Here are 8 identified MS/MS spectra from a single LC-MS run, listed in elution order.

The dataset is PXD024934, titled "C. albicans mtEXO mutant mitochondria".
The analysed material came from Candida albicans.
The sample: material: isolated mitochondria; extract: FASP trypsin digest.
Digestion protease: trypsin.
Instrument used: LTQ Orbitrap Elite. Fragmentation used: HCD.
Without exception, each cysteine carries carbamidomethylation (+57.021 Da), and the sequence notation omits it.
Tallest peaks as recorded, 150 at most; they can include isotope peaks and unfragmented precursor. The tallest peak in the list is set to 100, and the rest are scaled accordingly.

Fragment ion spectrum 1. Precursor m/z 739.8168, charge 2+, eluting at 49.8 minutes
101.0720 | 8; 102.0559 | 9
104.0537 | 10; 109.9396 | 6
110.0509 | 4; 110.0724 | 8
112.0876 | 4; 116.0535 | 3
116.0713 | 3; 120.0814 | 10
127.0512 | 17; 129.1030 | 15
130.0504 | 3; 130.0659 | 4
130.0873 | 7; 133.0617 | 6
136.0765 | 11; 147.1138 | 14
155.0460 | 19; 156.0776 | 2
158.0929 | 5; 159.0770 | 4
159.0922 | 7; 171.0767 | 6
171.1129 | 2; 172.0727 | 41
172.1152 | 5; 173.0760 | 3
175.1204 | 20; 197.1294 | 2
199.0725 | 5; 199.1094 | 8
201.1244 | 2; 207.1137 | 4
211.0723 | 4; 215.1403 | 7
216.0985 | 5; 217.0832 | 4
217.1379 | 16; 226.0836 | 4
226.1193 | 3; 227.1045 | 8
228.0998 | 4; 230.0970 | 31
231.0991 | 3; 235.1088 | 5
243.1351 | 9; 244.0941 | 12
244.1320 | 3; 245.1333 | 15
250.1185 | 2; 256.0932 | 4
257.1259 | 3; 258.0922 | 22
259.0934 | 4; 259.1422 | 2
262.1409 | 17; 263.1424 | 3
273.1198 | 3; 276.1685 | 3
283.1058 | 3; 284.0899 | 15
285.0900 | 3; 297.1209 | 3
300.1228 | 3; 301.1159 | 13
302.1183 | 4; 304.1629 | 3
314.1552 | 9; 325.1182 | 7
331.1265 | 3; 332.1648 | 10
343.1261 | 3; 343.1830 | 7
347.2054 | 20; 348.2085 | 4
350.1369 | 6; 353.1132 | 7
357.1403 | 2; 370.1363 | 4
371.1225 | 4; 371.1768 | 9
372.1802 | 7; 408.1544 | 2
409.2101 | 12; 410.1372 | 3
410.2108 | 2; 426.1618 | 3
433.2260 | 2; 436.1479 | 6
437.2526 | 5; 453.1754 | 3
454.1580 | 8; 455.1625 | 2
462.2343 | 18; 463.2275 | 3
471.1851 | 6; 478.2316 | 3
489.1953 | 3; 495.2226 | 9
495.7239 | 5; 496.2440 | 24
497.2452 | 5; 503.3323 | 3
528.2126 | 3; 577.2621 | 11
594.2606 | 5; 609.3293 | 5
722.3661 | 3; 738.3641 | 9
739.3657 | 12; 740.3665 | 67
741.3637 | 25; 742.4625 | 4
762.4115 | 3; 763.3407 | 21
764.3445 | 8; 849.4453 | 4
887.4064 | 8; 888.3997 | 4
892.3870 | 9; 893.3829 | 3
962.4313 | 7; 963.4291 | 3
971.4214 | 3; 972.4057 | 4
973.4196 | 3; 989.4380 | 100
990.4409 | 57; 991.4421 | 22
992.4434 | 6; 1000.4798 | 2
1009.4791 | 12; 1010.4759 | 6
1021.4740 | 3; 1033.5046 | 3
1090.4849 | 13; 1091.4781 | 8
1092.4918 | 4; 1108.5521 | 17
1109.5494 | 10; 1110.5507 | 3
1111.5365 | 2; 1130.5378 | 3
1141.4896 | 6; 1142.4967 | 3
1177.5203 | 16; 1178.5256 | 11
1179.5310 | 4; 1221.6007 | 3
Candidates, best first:
1. GNESTPEWDDATR picked at isotope +1: confident
Bonds covered: 11 of 12
Labelled peaks: 102.0559 = E immonium | 112.0876 = R-NH3 immonium | 155.0460 = b2-NH3 | 158.0929 = y1-NH3 | 159.0922 = W immonium | 172.0727 = b2 | 173.0760 = b2 13C | 175.1204 = y1 | 259.1422 = y2-NH3 | 273.1198 = a3 | 276.1685 = y2 | 283.1058 = b3-H2O | 284.0899 = b3-NH3 | 285.0900 = b3-NH3 13C | 301.1159 = b3 | 302.1183 = b3 13C | 331.1265 = int NES | 347.2054 = y3 | 348.2085 = y3 13C | 370.1363 = b4-H2O | 371.1225 = b4-NH3 | 462.2343 = y4 | 471.1851 = b5-H2O | 489.1953 = b5 | 495.2226 = y8 2+ | 495.7239 = y8 2+ 13C | 528.2126 = int PEWD | 577.2621 = y5 | 763.3407 = y6 | 764.3445 = y6 13C | 892.3870 = y7 | 893.3829 = y7 13C | 971.4214 = y8-H2O | 972.4057 = y8-NH3 | 989.4380 = y8 | 990.4409 = y8 13C | 991.4421 = y8 13C2 | 992.4434 = y8 13C3 | 1090.4849 = y9 | 1177.5203 = y10 | 1178.5256 = y10 13C | 1179.5310 = y10 13C2

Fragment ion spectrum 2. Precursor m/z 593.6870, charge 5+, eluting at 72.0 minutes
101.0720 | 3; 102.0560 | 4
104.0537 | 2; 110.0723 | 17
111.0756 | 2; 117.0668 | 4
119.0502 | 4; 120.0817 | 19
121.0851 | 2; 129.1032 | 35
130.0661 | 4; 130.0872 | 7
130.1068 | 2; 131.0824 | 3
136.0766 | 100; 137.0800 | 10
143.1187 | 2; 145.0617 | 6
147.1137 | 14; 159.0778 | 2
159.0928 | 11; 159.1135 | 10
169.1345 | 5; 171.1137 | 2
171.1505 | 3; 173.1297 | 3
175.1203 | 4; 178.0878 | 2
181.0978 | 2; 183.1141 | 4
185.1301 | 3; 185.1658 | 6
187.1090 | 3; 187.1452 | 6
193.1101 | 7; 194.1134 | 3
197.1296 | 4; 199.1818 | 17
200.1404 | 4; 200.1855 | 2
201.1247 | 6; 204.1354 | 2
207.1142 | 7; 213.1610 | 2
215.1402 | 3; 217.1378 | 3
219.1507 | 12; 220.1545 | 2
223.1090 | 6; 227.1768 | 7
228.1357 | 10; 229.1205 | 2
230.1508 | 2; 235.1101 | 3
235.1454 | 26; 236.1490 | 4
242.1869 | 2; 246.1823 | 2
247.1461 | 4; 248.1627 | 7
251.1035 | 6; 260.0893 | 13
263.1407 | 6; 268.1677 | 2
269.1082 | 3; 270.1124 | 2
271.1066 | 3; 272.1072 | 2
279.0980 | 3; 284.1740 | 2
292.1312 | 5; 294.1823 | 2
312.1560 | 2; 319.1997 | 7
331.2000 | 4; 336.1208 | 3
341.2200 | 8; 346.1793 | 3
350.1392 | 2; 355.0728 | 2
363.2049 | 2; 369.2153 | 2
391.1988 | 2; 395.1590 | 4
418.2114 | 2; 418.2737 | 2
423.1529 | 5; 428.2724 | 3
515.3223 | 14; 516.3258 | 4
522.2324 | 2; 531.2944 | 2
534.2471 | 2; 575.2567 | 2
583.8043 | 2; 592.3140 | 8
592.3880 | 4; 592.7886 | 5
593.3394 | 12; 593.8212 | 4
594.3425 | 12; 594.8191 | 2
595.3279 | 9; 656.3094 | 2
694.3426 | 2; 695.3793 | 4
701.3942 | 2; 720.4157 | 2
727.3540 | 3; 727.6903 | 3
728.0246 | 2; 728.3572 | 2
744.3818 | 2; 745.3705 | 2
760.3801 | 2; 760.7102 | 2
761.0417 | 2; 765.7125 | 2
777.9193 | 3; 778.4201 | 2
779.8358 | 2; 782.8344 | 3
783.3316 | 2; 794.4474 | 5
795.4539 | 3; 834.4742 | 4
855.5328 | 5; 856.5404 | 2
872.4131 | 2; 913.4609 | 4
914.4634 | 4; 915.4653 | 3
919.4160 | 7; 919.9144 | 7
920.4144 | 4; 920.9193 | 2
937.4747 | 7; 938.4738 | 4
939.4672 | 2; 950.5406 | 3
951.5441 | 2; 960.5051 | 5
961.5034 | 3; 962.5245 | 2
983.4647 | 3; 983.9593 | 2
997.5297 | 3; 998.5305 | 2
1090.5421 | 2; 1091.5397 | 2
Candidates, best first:
1. VYSGDYVTIKPAHCMSHDNSWPVATK picked at isotope +1: fairly confident
Bonds covered: 10 of 25
Labelled peaks: 104.0537 = M immonium | 110.0723 = H immonium | 111.0756 = H immonium 13C | 129.1032 = y1-H2O | 130.0872 = y1-NH3 | 130.1068 = y1-H2O 13C | 136.0766 = Y immonium | 137.0800 = Y immonium 13C | 147.1137 = y1 | 159.0928 = W immonium | 201.1247 = y4-NH3 2+ | 230.1508 = y2-H2O | 235.1454 = a2 | 236.1490 = a2 13C | 248.1627 = y2 | 260.0893 = int SGD | 263.1407 = b2 | 268.1677 = int PVA | 319.1997 = y3 | 336.1208 = int GDY | 369.2153 = int PVAT | 418.2737 = y4 | 423.1529 = int YSGD | 515.3223 = y5 | 516.3258 = y5 13C | 727.3540 = y19 3+ | 727.6903 = y19 3+ 13C | 728.0246 = y19 3+ 13C2 | 728.3572 = y19 3+ 13C3 | 760.3801 = y20 3+ | 760.7102 = y20 3+ 13C | 761.0417 = y20 3+ 13C2 | 919.4160 = y16 2+ | 919.9144 = y16 2+ 13C | 920.4144 = y16 2+ 13C2 | 920.9193 = y16 2+ 13C3 | 983.4647 = y17 2+ | 983.9593 = y17 2+ 13C

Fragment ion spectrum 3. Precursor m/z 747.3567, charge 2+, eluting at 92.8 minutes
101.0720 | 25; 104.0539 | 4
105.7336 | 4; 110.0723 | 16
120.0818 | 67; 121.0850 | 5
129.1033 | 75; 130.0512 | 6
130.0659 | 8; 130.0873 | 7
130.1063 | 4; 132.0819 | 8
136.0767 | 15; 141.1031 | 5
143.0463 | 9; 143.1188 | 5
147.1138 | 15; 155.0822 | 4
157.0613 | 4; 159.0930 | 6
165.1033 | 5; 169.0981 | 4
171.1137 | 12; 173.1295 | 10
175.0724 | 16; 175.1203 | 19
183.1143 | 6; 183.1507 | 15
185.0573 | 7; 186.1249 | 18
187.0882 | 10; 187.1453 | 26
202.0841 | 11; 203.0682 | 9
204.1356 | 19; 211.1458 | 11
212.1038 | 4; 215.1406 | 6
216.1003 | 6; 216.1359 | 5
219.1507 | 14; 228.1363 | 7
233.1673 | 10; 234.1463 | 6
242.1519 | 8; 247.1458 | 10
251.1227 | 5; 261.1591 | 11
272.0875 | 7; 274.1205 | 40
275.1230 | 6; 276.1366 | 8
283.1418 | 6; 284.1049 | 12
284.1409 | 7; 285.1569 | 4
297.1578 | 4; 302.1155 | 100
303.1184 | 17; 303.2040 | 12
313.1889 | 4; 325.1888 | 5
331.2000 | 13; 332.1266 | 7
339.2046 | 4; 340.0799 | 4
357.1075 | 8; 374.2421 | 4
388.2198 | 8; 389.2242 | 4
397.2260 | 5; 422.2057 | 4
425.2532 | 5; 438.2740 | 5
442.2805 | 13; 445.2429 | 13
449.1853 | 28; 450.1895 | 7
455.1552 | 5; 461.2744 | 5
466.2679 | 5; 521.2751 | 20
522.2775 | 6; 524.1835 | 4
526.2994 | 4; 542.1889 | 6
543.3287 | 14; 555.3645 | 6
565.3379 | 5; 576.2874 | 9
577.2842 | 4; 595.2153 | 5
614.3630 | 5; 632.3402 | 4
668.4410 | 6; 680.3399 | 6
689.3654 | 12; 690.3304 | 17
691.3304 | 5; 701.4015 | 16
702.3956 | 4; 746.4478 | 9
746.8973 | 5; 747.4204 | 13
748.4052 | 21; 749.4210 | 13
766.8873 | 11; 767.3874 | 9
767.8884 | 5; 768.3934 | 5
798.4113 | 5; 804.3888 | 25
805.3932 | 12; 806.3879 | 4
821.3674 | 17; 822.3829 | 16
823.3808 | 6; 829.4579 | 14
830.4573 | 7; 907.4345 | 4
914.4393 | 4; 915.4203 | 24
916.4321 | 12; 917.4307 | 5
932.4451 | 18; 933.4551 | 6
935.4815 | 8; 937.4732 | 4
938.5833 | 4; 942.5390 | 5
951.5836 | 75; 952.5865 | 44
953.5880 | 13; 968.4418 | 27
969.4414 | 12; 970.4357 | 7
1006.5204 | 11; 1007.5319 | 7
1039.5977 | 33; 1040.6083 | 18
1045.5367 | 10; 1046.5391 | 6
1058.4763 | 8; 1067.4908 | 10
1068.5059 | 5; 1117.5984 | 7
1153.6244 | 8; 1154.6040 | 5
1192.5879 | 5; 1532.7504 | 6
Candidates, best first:
1. DWFIQN(deam)GGNSAVGK: confident
Bonds covered: 11 of 13
Labelled peaks: 101.0720 = Q immonium | 120.0818 = F immonium | 121.0850 = F immonium 13C | 129.1033 = y1-H2O | 130.0873 = y1-NH3 | 147.1138 = y1 | 159.0930 = W immonium | 186.1249 = y2-H2O | 204.1356 = y2 | 228.1363 = int AVG | 274.1205 = a2 | 275.1230 = a2 13C | 284.1049 = b2-H2O | 302.1155 = b2 | 303.1184 = b2 13C | 303.2040 = y3 | 374.2421 = y4 | 449.1853 = b3 | 450.1895 = b3 13C | 461.2744 = y5 | 632.3402 = y7 | 689.3654 = y8 | 690.3304 = b5 | 691.3304 = b5 13C | 804.3888 = y9 | 805.3932 = y9 13C | 914.4393 = y10-H2O | 915.4203 = y10-NH3 | 932.4451 = y10 | 933.4551 = y10 13C | 1045.5367 = y11 | 1046.5391 = y11 13C

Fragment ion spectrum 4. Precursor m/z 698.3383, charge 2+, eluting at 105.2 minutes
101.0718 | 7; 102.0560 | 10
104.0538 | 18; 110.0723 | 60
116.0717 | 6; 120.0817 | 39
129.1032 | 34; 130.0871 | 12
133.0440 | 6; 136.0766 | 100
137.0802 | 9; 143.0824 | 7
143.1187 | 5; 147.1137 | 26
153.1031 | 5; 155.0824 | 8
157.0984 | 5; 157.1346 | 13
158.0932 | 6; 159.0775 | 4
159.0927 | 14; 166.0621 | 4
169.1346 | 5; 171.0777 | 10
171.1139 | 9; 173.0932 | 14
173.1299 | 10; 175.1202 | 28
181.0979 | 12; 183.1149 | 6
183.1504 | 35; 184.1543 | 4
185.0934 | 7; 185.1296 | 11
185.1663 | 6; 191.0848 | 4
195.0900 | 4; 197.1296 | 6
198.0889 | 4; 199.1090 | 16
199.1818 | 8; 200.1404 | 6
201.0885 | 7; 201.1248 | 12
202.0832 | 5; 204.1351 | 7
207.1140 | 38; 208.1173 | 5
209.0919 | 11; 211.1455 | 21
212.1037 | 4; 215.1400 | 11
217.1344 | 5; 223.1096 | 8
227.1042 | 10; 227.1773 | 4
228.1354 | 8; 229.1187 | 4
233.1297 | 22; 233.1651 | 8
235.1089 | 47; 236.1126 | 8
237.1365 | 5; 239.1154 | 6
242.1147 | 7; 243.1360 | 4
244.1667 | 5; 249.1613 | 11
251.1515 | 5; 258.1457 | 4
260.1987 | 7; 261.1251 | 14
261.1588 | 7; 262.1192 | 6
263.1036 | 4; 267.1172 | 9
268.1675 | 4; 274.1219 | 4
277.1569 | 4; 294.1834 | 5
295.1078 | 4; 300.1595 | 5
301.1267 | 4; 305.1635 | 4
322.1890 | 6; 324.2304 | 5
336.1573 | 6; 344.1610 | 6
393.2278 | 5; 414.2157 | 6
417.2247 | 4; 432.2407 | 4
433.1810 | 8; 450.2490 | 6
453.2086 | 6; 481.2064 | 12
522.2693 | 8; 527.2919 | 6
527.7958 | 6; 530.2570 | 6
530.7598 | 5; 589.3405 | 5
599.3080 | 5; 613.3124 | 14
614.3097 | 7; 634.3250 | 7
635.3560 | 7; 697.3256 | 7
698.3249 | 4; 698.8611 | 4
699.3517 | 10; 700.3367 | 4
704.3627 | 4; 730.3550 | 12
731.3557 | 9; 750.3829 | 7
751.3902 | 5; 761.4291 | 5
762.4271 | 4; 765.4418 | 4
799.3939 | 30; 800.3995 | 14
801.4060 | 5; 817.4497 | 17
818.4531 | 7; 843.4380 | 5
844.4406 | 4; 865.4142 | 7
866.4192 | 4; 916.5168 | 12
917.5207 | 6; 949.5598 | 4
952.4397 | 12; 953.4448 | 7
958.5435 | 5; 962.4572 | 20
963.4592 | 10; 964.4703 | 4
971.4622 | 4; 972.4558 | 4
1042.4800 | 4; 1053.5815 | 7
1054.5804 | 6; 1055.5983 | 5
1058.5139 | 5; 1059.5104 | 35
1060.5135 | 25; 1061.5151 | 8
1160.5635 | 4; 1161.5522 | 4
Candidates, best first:
1. YATPYWYQFR picked at isotope +1: confident
Bonds covered: 8 of 9
Labelled peaks: 101.0718 = Q immonium | 120.0817 = F immonium | 136.0766 = Y immonium | 137.0802 = Y immonium 13C | 158.0932 = y1-NH3 | 159.0927 = W immonium | 175.1202 = y1 | 207.1140 = a2 | 208.1173 = a2 13C | 235.1089 = b2 | 236.1126 = b2 13C | 305.1635 = y2-NH3 | 322.1890 = y2 | 336.1573 = b3 | 432.2407 = y3-H2O | 450.2490 = y3 | 530.2570 = y7 2+ | 530.7598 = y7 2+ 13C | 613.3124 = y4 | 799.3939 = y5 | 800.3995 = y5 13C | 801.4060 = y5 13C2 | 962.4572 = y6 | 963.4592 = y6 13C | 964.4703 = y6 13C2 | 1042.4800 = y7-NH3 | 1059.5104 = y7 | 1060.5135 = y7 13C | 1061.5151 = y7 13C2 | 1160.5635 = y8

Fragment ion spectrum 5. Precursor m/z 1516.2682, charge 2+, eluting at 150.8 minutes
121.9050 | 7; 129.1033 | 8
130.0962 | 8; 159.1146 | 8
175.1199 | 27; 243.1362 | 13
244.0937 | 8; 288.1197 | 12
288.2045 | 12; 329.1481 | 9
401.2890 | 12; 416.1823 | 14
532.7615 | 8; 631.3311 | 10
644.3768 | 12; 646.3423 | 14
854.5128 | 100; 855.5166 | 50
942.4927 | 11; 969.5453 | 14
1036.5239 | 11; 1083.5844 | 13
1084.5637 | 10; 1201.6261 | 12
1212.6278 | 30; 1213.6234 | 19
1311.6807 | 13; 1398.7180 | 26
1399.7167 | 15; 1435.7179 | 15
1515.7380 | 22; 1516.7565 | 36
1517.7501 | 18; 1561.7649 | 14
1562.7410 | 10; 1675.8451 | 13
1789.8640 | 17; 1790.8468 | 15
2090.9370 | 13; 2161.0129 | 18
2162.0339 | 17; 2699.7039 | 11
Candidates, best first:
1. ELVSAEQIANSVNNYSVENDPINEIIR picked at isotope +1: fairly confident
Bonds covered: 16 of 26
Labelled peaks: 175.1199 = y1 | 243.1362 = b2 | 244.0937 = int EN | 288.1197 = int SAE | 288.2045 = y2 | 329.1481 = int AEQ | 401.2890 = y3 | 416.1823 = int SAEQ | 644.3768 = y5 | 854.5128 = y7 | 855.5166 = y7 13C | 969.5453 = y8 | 1036.5239 = y18-H2O 2+ | 1083.5844 = y9 | 1201.6261 = y21 2+ | 1212.6278 = y10 | 1213.6234 = y10 13C | 1311.6807 = y11 | 1398.7180 = y12 | 1399.7167 = y12 13C | 1561.7649 = y13 | 1675.8451 = y14 | 1789.8640 = y15 | 2161.0129 = y19 | 2162.0339 = y19 13C

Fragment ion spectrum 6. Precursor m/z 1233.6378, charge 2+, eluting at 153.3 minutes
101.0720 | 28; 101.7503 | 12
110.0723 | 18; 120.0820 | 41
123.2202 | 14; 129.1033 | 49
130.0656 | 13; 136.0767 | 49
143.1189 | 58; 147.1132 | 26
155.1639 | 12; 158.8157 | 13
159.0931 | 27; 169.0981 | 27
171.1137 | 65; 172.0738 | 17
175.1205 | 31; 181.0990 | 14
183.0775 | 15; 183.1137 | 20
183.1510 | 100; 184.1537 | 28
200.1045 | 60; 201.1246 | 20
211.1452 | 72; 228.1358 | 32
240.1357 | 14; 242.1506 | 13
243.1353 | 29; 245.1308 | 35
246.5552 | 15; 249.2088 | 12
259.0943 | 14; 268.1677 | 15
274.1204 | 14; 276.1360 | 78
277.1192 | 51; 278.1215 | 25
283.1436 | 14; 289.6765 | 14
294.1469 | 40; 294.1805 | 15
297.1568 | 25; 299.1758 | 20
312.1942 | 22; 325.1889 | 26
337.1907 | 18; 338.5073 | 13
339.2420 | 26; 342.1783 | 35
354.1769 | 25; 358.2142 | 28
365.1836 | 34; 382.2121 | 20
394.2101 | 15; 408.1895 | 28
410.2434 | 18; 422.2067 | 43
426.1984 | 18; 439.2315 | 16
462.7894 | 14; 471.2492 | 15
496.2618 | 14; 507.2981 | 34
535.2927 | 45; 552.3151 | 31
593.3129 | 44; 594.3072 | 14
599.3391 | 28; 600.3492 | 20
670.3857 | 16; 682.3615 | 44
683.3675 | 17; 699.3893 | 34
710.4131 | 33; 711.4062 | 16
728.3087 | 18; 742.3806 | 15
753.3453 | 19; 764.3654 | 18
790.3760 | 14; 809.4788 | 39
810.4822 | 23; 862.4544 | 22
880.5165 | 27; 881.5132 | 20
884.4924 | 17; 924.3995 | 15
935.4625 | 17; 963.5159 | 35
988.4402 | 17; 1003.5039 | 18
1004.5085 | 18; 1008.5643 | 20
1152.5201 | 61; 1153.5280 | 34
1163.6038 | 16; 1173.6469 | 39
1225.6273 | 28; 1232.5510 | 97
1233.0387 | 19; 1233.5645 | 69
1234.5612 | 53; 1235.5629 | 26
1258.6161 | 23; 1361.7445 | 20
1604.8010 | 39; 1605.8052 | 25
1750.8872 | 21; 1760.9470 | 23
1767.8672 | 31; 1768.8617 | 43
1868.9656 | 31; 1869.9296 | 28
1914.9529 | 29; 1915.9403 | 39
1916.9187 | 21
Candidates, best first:
1. GLGNPLFYNESTPIKLEEVAQF: confident
Bonds covered: 12 of 21
Labelled peaks: 101.0720 = Q immonium | 120.0820 = F immonium | 136.0767 = Y immonium | 143.1189 = a2 | 171.1137 = b2 | 228.1358 = b3 | 276.1360 = y2-H2O | 277.1192 = y2-NH3 | 294.1469 = y2 | 294.1805 = int TPI-H2O | 312.1942 = int TPI | 325.1889 = int NPL | 339.2420 = int PIK | 342.1783 = b4 | 358.2142 = int PLF | 365.1836 = y3 | 382.2121 = int LGNP | 422.2067 = b5-NH3 | 439.2315 = b5 | 471.2492 = int LEEV | 535.2927 = b6-NH3 | 552.3151 = b6 | 682.3615 = b7-NH3 | 683.3675 = b7-NH3 13C | 699.3893 = b7 | 710.4131 = int PIKLEE | 764.3654 = int PLFYNE | 862.4544 = b8 | 963.5159 = y8 | 1173.6469 = y10 | 1361.7445 = y12 | 1604.8010 = y14 | 1605.8052 = y14 13C | 1750.8872 = y15-NH3 | 1767.8672 = y15 | 1768.8617 = y15 13C | 1914.9529 = y16 | 1915.9403 = y16 13C

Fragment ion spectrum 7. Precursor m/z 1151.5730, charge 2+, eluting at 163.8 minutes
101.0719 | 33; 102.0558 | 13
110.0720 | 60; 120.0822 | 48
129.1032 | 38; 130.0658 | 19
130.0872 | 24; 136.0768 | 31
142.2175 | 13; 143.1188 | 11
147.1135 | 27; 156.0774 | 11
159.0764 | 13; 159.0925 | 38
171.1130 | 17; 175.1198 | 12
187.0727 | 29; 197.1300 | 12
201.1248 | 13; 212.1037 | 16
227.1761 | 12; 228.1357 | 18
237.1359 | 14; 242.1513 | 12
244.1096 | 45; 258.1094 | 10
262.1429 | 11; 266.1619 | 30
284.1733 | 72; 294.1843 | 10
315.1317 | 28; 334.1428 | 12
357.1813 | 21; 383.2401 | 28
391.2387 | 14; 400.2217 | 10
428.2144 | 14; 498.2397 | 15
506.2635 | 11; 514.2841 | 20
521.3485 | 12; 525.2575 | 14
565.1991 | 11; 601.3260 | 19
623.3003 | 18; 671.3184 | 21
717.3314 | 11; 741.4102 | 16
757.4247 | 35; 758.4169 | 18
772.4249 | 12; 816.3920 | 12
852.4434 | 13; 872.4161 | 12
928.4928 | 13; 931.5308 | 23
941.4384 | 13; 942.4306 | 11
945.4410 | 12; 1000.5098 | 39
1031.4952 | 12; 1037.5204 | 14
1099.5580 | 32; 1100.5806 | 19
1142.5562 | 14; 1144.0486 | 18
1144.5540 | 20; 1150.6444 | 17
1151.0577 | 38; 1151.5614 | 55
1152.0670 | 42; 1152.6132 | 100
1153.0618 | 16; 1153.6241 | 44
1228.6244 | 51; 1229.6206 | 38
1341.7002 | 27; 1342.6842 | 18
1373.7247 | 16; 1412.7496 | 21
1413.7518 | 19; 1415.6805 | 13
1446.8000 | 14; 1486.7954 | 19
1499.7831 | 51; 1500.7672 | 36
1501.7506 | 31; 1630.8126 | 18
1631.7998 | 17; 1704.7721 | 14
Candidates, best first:
1. WGLGEQMSALEVMQNLMVHK picked at isotope +1: confident
Bonds covered: 12 of 19
Labelled peaks: 101.0719 = Q immonium | 102.0558 = E immonium | 110.0720 = H immonium | 129.1032 = y1-H2O | 130.0872 = y1-NH3 | 147.1135 = y1 | 159.0925 = W immonium | 228.1357 = int GLG | 244.1096 = b2 | 266.1619 = y2-H2O | 284.1733 = y2 | 315.1317 = int GEQ | 357.1813 = int GLGE | 383.2401 = y3 | 428.2144 = int LGEQ | 514.2841 = y4 | 671.3184 = b6 | 741.4102 = y6 | 852.4434 = y7-NH3 | 1000.5098 = y8 | 1142.5562 = precursor-NH3 2+ | 1228.6244 = y10 | 1229.6206 = y10 13C | 1341.7002 = y11 | 1412.7496 = y12 | 1413.7518 = y12 13C | 1499.7831 = y13 | 1630.8126 = y14

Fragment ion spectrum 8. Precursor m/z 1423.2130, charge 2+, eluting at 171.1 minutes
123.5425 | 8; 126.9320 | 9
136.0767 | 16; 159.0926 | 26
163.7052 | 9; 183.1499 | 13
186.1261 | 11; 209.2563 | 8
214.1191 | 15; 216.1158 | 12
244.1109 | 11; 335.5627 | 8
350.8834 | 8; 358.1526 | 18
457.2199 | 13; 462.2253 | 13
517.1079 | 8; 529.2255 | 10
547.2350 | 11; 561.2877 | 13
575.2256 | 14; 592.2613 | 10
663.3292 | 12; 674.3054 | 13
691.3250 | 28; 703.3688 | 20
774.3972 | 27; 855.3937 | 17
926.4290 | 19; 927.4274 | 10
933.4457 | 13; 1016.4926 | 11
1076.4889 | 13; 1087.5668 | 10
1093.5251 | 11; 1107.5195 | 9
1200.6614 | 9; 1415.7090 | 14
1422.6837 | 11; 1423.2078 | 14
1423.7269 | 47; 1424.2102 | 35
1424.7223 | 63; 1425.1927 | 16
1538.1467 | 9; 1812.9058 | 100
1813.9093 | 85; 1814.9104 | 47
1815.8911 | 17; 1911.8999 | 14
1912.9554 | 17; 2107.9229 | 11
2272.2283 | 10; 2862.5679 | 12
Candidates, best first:
1. AYGWNVLEVPDANTNIEAIAAAVDEAK picked at isotope +1: fairly confident
Bonds covered: 10 of 26
Labelled peaks: 136.0767 = Y immonium | 159.0926 = W immonium | 186.1261 = int NV-CO | 214.1191 = int NV | 216.1158 = int GW-CO | 244.1109 = int GW | 358.1526 = int GWN | 457.2199 = int GWNV | 462.2253 = y4 | 561.2877 = y5 | 575.2256 = b5-NH3 | 592.2613 = b5 | 663.3292 = a6 | 674.3054 = b6-NH3 | 691.3250 = b6 | 703.3688 = y7 | 774.3972 = y8 | 933.4457 = b8 | 1087.5668 = y11 | 1200.6614 = y12 | 1812.9058 = y18 | 1813.9093 = y18 13C | 1814.9104 = y18 13C2